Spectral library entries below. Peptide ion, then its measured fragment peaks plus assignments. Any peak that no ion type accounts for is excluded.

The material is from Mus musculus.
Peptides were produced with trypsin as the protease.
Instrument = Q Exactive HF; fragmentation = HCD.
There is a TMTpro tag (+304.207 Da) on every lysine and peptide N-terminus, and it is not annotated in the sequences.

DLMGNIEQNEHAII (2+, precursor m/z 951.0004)
101.0719=9 <immonium Q>
110.0722=100 <immonium H>
209.1045=29 <int(HA)>
267.1102=12 <int(EH)>
420.2439=24 <b1>
533.3290=14 <b2>
664.3697=28 <b3>
721.3922=8 <b4>
835.4367=54 <b5>
948.5196=29 <b6>
1077.5620=39 <b7>
1448.7056=33 <b10>
Match confidence: 0.99

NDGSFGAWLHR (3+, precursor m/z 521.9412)
110.0719=56 <immonium H>
112.0876=2 <immonium R-NH3>
120.0814=100 <immonium F>
158.0928=3 <y1-NH3>
159.0921=28 <immonium W>
175.1195=34 <y1>
205.0980=3 <int(FG)>
251.1513=6 <int(LH)>
295.1520=10 <y2-NH3>
297.6619=9 <y4-NH3++>
305.2146=13 <intact tag>
306.1752=2 <y4++>
312.1785=16 <y2>
315.1458=8 <int(GAW)>
408.2369=3 <y3-NH3>
419.2579=17 <b1>
425.2632=23 <y3>
534.2858=16 <b2>
591.3086=24 <b3>
594.3161=3 <y4-NH3>
611.3438=28 <y4>
650.3453=14 <a4>
660.3305=29 <b4-H2O>
678.3405=44 <b4>
682.3812=8 <y5>
739.4025=55 <y6>
882.4311=8 <b6>
886.4721=13 <y7>
953.4677=3 <b7>
973.4999=2 <y8>
Match confidence: 0.99

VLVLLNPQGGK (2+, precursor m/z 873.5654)
305.2160=24 <intact tag>
404.2847=18 <b1>
451.3219=25 <y1>
517.3702=99 <b2>
565.3651=35 <y3>
616.4387=100 <b3>
729.5242=30 <b4>
790.4774=31 <y5>
Match confidence: 0.99